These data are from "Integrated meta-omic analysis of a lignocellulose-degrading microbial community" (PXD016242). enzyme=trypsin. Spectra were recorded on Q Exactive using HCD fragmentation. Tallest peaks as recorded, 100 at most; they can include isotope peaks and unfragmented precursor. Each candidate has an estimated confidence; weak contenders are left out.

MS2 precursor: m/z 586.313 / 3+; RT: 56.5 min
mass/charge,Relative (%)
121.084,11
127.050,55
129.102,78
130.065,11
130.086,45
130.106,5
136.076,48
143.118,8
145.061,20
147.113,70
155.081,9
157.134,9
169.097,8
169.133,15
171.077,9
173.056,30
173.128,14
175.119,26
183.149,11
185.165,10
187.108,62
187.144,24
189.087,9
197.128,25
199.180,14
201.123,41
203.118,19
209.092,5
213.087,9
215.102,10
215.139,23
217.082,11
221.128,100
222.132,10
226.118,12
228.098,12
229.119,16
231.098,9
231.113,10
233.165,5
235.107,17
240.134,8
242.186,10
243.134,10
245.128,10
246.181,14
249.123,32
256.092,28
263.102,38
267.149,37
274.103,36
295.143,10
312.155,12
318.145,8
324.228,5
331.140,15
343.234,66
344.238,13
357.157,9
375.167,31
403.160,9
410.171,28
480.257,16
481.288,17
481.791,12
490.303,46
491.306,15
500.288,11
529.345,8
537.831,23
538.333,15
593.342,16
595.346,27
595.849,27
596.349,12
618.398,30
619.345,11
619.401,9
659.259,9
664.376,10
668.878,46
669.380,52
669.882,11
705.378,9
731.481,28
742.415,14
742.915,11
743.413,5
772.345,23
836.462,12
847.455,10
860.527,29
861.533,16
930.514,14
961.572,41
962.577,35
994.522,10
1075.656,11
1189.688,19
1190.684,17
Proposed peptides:
1. GDTFFDLTELKFPVK, 99%
Elemental formula: C84H125N17O24
Matched intensity: 48%
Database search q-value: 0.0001
Protein's organism: Acetivibrio thermocellus
Measured neutral mass: 1755.917 Da
Peak annotations: 129.102 y1-H2O; 130.086 y1-NH3; 130.106 y1-H2O 13C; 145.061 a2; 147.113 y1; 173.056 b2; 246.181 y2; 256.092 b3-H2O; 274.103 b3; 343.234 y3; 344.238 y3 13C; 403.160 b4-H2O; 410.171 int. FFD; 481.288 y8²⁺; 481.791 y8²⁺ 13C; 490.303 y4; 491.306 y4 13C; 537.831 y9²⁺; 538.333 y9²⁺ 13C; 595.346 y10²⁺; 595.849 y10²⁺ 13C; 596.349 y10²⁺ 13C2; 618.398 y5; 619.401 y5 13C; 668.878 y11²⁺; 669.380 y11²⁺ 13C; 669.882 y11²⁺ 13C2; 731.481 y6; 742.415 y12²⁺; 742.915 y12²⁺ 13C; 743.413 y12²⁺ 13C2; 860.527 y7; 861.533 y7 13C; 961.572 y8; 962.577 y8 13C; 1189.688 y10; 1190.684 y10 13C